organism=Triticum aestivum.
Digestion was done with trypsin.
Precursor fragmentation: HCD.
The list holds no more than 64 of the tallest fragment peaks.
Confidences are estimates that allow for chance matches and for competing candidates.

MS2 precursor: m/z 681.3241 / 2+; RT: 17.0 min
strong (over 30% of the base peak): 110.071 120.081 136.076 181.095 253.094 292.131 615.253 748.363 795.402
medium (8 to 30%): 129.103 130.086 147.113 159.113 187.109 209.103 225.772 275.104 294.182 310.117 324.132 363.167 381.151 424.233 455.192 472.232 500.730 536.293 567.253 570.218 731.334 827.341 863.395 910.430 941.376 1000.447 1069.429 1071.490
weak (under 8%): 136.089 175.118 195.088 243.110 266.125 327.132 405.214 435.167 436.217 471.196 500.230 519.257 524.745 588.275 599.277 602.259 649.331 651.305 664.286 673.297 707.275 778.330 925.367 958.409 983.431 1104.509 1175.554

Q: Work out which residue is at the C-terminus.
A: Arginine, R.

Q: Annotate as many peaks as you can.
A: 136.076 = Imm-Y, 795.402 = y7, 110.071 = Imm-H, 159.113 = a2, 910.430 = y8, 381.151 = AGHD internal, 187.109 = b2, 567.253 = b6, 310.117 = GHD internal, 1175.554 = y11, 266.125 = AGH internal, 175.118 = y1, 588.275 = y11++, 599.277 = y5, 1104.509 = y10, 436.217 = y4

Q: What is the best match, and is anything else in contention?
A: SVAGHDPVYSSSR
Assignment confidence: confident, 99%

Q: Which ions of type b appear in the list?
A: b2 and b6.

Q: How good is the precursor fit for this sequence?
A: The theoretical value, m/z 681.3258, yields a relative error of -2.6 ppm.

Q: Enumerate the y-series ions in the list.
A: y1, y4, y5, y7, y8, y10 and y11.